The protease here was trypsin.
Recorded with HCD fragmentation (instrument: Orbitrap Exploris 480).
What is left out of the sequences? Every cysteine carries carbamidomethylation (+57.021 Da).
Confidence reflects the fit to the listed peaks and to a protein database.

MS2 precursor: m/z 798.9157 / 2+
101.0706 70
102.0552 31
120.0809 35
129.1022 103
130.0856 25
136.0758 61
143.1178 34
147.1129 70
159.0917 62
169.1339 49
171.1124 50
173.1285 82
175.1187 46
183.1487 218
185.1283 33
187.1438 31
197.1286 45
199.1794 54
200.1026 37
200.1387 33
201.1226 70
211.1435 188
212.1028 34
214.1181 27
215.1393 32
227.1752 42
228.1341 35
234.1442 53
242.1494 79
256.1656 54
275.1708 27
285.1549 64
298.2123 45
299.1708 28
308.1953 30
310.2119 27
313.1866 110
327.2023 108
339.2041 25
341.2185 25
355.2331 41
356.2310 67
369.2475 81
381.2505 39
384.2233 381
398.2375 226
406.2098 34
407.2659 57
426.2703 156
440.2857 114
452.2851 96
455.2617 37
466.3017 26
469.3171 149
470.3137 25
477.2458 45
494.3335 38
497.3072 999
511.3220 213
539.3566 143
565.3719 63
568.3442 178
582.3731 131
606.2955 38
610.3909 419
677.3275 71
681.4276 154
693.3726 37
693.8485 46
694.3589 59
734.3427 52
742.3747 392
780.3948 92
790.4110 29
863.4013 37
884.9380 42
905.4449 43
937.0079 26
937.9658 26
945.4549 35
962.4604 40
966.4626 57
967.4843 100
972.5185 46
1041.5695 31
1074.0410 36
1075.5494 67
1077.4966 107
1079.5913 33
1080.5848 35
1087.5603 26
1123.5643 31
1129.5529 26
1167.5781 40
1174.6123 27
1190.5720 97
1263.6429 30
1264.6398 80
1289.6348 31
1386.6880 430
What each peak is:
147.1129  y1 +K
234.1442  y2 +S
734.3427  y6
863.4013  y7 +E
962.4604  y8 +V
1077.4966  y9 +D
1190.5720  y10 +L
1289.6348  y11 +V
1386.6880  y12 +P
693.8485  y12^2
742.3747  y13^2 +P
211.1435  b2 +LP
308.1953  b3 +P
407.2659  b4 +V
129.1022  y1-H2O
130.0856  y1-NH3
183.1487  a2
790.4110  parent-NH3^2
310.2119  int(PVL)
102.0552  Imm-E
159.0917  Imm-W
Potential peptides: {"LPPVLDVEWNAESK": 0.99}
Monoisotopic mass: 1595.8195 Da
Intensity explained: 25%
Bond coverage: 10 of 13
Observed mass: 1595.817 Da
Likely co-fragmented peptide: ISTSEEVAQVGTISANGDKQVGLDIAEAMQK (4+, m/z 798.16): b2 201.1226, y2 275.1708, y3 406.2098, y4 477.2458, y5 606.2955, y6 677.3275, y8 905.4449, b9 945.4549, y10 1075.5494, y11 1174.6123